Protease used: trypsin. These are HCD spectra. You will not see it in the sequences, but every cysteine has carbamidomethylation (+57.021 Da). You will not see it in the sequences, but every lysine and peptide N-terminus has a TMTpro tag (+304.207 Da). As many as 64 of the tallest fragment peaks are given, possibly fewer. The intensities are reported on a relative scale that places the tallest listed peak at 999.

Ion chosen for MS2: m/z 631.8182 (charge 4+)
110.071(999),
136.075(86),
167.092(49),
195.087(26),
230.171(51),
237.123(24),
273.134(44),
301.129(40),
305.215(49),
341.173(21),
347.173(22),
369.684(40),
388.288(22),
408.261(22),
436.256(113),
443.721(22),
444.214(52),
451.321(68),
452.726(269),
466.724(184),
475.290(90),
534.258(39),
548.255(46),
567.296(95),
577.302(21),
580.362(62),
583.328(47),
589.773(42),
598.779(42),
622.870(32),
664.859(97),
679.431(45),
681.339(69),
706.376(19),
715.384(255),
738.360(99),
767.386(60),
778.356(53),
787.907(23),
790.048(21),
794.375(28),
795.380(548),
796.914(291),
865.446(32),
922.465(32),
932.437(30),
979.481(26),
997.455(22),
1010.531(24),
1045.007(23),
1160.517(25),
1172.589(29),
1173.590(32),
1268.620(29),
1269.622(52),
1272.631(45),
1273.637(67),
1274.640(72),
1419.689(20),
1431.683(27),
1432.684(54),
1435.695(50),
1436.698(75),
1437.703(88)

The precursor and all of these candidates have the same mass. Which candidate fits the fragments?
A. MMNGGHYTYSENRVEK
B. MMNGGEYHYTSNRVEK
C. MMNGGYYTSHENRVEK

Option A.

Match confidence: firm
Peak assignments: [(451.321, "y1"), (580.362, "y2"), (679.431, "y3"), (475.290, "y5^2"), (583.328, "y7^2"), (664.859, "y8^2"), (715.384, "y9^2"), (796.914, "y10^2"), (865.446, "y11^2"), (577.302, "y11^3"), (922.465, "y13^2"), (979.481, "y14^2"), (1045.007, "y15^2"), (436.256, "b1"), (567.296, "b2"), (681.339, "b3"), (738.360, "b4"), (795.380, "b5"), (932.437, "b6"), (466.724, "b6^2"), (548.255, "b7^2"), (598.779, "b8^2"), (706.376, "y9-H2O^2"), (787.907, "y10-H2O^2"), (778.356, "b5-NH3"), (589.773, "b8-H2O^2"), (408.261, "a1"), (767.386, "a5"), (167.092, "internal-GH-CO"), (195.087, "internal-GH"), (273.134, "internal-HY-CO"), (301.129, "internal-HY"), (110.071, "H immonium"), (136.075, "Y immonium"), (305.215, "intact tag")]